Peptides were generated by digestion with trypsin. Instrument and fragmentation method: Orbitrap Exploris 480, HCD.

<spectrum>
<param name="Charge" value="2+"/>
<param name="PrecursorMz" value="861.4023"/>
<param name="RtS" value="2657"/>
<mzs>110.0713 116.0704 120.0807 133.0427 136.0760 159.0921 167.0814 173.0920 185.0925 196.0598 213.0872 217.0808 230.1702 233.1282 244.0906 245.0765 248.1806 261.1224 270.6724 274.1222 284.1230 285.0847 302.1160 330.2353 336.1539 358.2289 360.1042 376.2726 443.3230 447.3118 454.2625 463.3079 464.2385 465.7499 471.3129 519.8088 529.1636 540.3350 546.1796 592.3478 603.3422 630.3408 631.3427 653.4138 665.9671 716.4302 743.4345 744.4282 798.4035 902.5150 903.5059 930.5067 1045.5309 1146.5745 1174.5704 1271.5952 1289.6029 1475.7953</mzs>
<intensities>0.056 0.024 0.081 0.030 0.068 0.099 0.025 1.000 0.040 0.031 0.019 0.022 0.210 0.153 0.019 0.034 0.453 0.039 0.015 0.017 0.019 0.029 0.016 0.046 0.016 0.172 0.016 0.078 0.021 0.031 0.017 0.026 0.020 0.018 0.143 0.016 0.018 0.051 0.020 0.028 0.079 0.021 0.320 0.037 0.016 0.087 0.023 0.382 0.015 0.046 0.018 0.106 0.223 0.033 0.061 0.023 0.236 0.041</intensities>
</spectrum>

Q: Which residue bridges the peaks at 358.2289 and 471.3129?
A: The separation is 113.0840, consistent with leucine or isoleucine (L/I) at residue mass 113.0841.

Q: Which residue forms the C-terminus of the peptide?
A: It is glycine (G).

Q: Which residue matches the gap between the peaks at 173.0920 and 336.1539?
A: Spacing 163.0619 -> tyrosine (Y), residue mass 163.0633.

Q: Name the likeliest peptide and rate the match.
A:
* [TMT6plex]-QLC[Carbamidomethyl]LWDEDPYPG [firm]

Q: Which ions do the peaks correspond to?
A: imm. C(cam) at 133.0427, imm. Y at 136.0760, imm. W at 159.0921, y2 at 173.0920, DP-CO internal at 185.0925, DP internal at 213.0872, DE-CO internal at 217.0808, intact tag at 230.1702, PY-CO internal at 233.1282, DE internal at 245.0765, PY internal at 261.1224, LC[Carbamidomethyl] internal at 274.1222, WD internal at 302.1160, a1 at 330.2353, y3 at 336.1539, b1 at 358.2289, DED internal at 360.1042, b2 at 471.3129, WDED internal at 546.1796, a3 at 603.3422, b3 at 631.3427, a4 at 716.4302, b4 at 744.4282, a5 at 902.5150, b5 at 930.5067, b6 at 1045.5309, a7 at 1146.5745, b7 at 1174.5704, b8-H2O at 1271.5952, b8 at 1289.6029